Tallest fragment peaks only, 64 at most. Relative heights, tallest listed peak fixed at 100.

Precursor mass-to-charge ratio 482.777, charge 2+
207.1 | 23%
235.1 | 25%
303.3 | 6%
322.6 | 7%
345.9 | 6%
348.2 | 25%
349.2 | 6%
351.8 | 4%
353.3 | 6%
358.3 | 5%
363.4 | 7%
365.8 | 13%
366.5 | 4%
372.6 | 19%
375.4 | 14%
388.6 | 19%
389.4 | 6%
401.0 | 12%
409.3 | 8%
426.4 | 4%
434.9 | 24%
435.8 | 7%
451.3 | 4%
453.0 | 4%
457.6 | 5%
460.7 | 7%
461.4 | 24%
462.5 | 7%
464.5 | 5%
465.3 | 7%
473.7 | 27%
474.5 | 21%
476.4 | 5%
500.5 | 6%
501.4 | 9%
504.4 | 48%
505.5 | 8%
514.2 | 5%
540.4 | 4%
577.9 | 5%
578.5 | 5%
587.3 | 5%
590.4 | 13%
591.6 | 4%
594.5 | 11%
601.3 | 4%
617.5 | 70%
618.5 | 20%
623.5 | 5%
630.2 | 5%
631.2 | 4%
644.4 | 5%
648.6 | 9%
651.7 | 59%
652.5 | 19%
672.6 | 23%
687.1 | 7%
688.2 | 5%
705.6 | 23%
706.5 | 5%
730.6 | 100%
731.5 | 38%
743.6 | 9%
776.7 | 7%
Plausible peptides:
- SFLLESLR (prob. 98%)
Formula: C44H73N11O13
Theoretical neutral mass: 963.5389 Da
Backbone bonds with an ion: 4 of 7
Measured neutral mass: 963.539 Da
Fragment assignments: 207.1 is a2, 235.1 is b2, 348.2 is b3, 358.3 is y3-NH3, 365.8 is y6^2, 375.4 is y3, 461.4 is b4, 462.5 is b4 13C, 473.7 is prec-H2O^2, 504.4 is y4, 505.5 is y4 13C, 590.4 is b5, 591.6 is b5 13C, 617.5 is y5, 618.5 is y5 13C, 730.6 is y6, 731.5 is y6 13C

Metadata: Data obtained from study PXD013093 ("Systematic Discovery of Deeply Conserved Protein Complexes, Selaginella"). The sample derives from Selaginella moellendorffii. Sample details: run type: fraction series; material: green tissue; extract: native protein extract, size exclusion chromatography; fraction: SEC fraction 20. enzyme=trypsin. Run on Orbitrap Fusion Lumos. Fragment tolerance: 0.5 m/z.